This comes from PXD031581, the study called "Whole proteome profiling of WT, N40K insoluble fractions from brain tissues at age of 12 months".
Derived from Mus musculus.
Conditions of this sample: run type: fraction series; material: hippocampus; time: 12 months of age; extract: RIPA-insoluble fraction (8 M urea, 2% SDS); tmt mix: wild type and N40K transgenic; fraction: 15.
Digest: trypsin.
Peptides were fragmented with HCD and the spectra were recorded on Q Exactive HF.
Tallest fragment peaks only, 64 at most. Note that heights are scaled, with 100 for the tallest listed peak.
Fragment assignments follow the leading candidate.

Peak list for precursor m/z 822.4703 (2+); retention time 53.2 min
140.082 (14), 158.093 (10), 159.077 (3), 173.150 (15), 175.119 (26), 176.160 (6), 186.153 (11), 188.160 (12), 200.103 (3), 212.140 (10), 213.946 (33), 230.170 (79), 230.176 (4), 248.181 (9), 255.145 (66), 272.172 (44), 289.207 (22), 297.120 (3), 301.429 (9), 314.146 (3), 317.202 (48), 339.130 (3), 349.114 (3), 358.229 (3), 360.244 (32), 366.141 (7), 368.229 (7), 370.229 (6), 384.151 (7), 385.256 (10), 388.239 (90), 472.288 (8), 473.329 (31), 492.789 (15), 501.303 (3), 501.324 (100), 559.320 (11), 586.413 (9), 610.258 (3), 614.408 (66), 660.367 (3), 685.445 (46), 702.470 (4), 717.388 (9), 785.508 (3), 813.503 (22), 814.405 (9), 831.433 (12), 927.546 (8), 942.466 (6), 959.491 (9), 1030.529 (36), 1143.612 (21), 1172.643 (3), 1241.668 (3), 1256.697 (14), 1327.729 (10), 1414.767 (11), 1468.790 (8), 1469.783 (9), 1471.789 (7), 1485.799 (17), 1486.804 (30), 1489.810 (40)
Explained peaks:
175.12	y_1
272.17	y_2
385.26	y_3
472.29	y_4
559.32	y_5
660.37	y_6
717.39	y_7
831.43	y_8
959.49	y_9
1030.53	y_10
1143.61	y_11
1256.70	y_12
1327.73	y_13
317.20	b_1
388.24	b_2
501.32	b_3
614.41	b_4
685.45	b_5
813.50	b_6
927.55	b_7
1172.64	b_10
158.09	y_1-17
255.15	y_2-17
368.23	y_3-17
814.41	y_8-17
942.47	y_9-17
370.23	b_2-18
1241.67	b_11-18
289.21	a_1
360.24	a_2
473.33	a_3
586.41	a_4
785.51	a_6
159.08	GT internal
200.10	AQ internal
314.15	AQN internal
230.17	whole tag
What it could be: {"[TMT6plex]-SALLAQNGTSSLPR": "99%"}
Modifications: a TMT 6/10/11-plex tag on the N-terminus; Calculated mass: 1642.9205 Da; Matched intensity: 75%; Bonds covered: 13 of 13; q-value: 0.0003; Precursor neutral mass: 1642.926 Da